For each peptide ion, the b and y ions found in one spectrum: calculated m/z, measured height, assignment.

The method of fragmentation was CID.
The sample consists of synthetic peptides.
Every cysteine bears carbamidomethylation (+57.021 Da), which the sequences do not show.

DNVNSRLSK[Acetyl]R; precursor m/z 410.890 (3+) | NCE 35
175.12	2	y1
216.63	1	y3^2+
230.08	25	b2
273.17	3	y4^2+
329.15	10	b3
343.66	2	b6^2+
345.22	3	y2
351.22	5	y5^2+
394.74	44	y6^2+
432.26	12	y3
443.19	5	b4
451.76	72	y7^2+
501.30	100	y8^2+
528.78	3	b9^2+
530.22	2	b5
545.34	7	y4
558.32	11	y9^2+
686.32	1	b6

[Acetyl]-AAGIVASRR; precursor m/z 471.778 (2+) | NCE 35
175.12	37	y1
185.09	33	b2
242.11	100	b3
245.15	4	y4^2+
294.68	12	y5^2+
331.22	2	y2
351.22	10	y6^2+
355.20	56	b4
379.74	20	y7^2+
384.72	4	b8^2+
415.25	28	y8^2+
418.25	14	y3
454.27	30	b5
489.29	17	y4
525.30	5	b6
588.36	34	y5
701.44	4	y6
758.46	3	y7
768.44	52	b8
829.50	1	y8

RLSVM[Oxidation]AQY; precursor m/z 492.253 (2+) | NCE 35
182.08	49	y1
270.19	1	b2
302.17	2	b5^2+
310.14	7	y2
337.69	18	b6^2+
357.22	3	b3
381.18	14	y3
401.72	86	b7^2+
456.29	27	b4
528.21	14	y4
603.33	33	b5
627.28	1	y5
674.37	21	b6
802.42	100	b7

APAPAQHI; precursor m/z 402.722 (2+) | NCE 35
132.10	2	y1
169.10	38	b2
240.13	39	b3
269.16	4	y2
283.16	18	y5^2+
318.68	46	y6^2+
337.19	16	b4
367.20	92	y7^2+
468.26	7	y4
536.28	3	b6
565.31	100	y5
636.35	46	y6
673.34	6	b7
733.40	2	y7